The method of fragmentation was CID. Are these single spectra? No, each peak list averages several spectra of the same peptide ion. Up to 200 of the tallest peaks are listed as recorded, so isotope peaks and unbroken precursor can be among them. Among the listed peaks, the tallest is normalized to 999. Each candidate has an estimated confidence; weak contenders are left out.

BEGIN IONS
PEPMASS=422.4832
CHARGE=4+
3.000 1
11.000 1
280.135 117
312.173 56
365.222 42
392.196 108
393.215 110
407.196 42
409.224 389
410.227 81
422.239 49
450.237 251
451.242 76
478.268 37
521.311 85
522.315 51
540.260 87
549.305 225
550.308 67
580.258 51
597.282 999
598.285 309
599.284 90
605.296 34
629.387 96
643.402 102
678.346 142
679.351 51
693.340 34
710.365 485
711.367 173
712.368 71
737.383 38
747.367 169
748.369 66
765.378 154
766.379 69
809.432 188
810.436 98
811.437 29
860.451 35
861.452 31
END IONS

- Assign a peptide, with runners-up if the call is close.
  AAHLGVESIVIGMPHR
Match confidence: 0.99
Alternatives: none found

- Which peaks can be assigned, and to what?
  597.282 y5 | 710.365 y6 | 409.224 y3 | 598.285 y5 iso1 | 450.237 b5 | 549.305 b6 | 809.432 y7 | 711.367 y6 iso1 | 747.367 b8-H2O | 765.378 b8 | 678.346 b7 | 280.135 b3 | 393.215 b4 | 392.196 y3-NH3 | 810.436 y7 iso1 | 599.284 y5 iso2 | 540.260 y4 | 521.311 a6 | 410.227 y3 iso1 | 451.242 b5 iso1 | 712.368 y6 iso2 | 766.379 b8 iso1 | 550.308 b6 iso1 | 748.369 b8-H2O iso1 | 312.173 y2 | 522.315 a6 iso1 | 580.258 y5-NH3 | 679.351 b7 iso1 | 422.239 a5 | 365.222 a4 | 737.383 a8 | 860.451 b9-H2O | 693.340 y6-NH3 | 861.452 b9-H2O iso1 | 811.437 y7 iso2

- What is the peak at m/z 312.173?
  m/z 312.173 = y2; the last 2 residues (HR), charge 1+.

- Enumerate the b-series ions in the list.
  b3, b4, b5, b6, b7 and b8.

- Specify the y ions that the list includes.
  y2, y3, y4, y5, y6 and y7.

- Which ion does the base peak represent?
  The identity of the m/z 597.282 peak is y5: the last 5 residues (GMPHR), charge 1+.